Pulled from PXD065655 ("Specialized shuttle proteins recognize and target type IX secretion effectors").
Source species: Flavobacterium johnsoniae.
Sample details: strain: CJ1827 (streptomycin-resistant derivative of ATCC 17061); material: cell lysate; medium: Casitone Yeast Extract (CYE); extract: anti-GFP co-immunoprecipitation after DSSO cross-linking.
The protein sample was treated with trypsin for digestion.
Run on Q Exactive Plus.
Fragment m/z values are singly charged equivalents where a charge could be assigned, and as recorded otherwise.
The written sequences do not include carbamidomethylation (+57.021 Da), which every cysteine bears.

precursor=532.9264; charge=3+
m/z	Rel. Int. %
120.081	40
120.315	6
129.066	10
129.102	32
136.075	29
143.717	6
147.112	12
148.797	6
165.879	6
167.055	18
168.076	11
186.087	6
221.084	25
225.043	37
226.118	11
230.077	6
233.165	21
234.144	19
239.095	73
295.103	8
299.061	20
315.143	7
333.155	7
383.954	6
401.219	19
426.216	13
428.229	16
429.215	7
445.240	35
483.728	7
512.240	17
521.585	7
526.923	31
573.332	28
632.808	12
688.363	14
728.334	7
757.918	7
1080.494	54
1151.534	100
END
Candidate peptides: {"QGFIAGGDYDKPNSK": 0.99}
Mods: none
Elemental formula: C70H105N19O24
Precursor mass error: -0.4 ppm
Bonds covered: 12 of 14
Protein match: Oxidoreductase (SAMN05444388_102333, A0A1M5J1H7)
Protein positions: 254-268
Taxon: Flavobacterium johnsoniae
Fragment annotation:
- 120.081: F immonium
- 129.066: AG internal
- 129.102: y1-H2O
- 136.075: Y immonium
- 147.112: y1
- 168.076: b2-H2O
- 186.087: b2
- 230.077: GGD internal
- 234.144: y2
- 315.143: b3-H2O
- 333.155: b3
- 426.216: y7(2+)
- 428.229: b4-H2O
- 429.215: b4-NH3
- 445.240: y4
- 483.728: y8(2+)
- 512.240: y9(2+)
- 526.923: parent-H2O(3+)
- 573.332: y5
- 632.808: y12(2+)
- 688.363: y6
- 728.334: b8-H2O
- 1080.494: y10
- 1151.534: y11